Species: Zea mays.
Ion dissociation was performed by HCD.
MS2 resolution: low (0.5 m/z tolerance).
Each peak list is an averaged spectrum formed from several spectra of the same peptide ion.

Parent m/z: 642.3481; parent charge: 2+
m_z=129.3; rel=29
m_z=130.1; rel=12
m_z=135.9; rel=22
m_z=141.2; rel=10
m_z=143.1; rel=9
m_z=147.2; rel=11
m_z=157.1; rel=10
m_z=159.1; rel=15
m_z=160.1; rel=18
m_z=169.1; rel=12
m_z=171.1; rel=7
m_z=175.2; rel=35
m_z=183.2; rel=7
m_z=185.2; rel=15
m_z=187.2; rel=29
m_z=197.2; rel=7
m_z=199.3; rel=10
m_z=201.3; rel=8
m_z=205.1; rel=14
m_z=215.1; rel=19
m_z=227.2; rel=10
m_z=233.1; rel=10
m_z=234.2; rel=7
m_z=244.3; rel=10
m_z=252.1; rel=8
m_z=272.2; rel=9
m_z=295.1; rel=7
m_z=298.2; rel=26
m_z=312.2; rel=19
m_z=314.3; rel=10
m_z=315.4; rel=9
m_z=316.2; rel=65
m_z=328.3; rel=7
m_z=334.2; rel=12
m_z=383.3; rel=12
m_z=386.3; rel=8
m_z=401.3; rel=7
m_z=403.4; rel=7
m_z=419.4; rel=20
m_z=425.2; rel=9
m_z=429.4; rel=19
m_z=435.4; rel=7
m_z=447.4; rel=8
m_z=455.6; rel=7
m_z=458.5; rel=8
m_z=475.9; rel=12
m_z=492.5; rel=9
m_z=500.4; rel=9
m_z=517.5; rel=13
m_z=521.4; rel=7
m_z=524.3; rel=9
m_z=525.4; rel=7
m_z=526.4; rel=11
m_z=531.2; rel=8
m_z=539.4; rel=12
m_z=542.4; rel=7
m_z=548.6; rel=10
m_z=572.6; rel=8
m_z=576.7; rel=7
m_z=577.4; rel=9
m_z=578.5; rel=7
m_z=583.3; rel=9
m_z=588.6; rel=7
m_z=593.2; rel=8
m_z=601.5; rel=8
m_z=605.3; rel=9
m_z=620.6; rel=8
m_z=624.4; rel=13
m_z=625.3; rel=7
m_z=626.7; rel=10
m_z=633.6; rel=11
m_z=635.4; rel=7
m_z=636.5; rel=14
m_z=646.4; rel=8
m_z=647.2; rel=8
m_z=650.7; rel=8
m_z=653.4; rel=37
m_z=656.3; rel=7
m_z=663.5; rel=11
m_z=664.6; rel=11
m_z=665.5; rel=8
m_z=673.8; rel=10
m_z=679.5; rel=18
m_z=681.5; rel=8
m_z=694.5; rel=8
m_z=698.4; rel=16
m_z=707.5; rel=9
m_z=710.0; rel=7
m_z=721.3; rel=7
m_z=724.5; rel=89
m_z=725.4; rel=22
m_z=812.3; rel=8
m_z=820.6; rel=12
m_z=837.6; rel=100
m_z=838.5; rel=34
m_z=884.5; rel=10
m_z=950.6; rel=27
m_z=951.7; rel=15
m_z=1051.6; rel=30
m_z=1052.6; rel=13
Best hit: MTTILANNLHR (high)
Calculated monoisotopic mass: 1282.6816 Da | Intensity explained: 47% | Backbone bonds with an ion: 9 of 10
What each peak is: 175.2: y1, 205.1: a2, 215.1: b2-H2O, 233.1: b2, 295.1: y2-NH3, 312.2: y2, 316.2: b3-H2O, 334.2: b3, 419.4: y7²⁺ or a4, 425.2: y3, 429.4: b4-H2O, 447.4: b4, 475.9: y8²⁺, 521.4: y4-H2O, 526.4: y9²⁺, 539.4: y4, 542.4: b5-H2O, 633.6: prec-H2O²⁺, 635.4: y5-H2O, 653.4: y5, 724.5: y6, 725.4: y6 isotope, 837.6: y7, 838.5: y7 isotope, 950.6: y8, 951.7: y8 isotope, 1051.6: y9, 1052.6: y9 isotope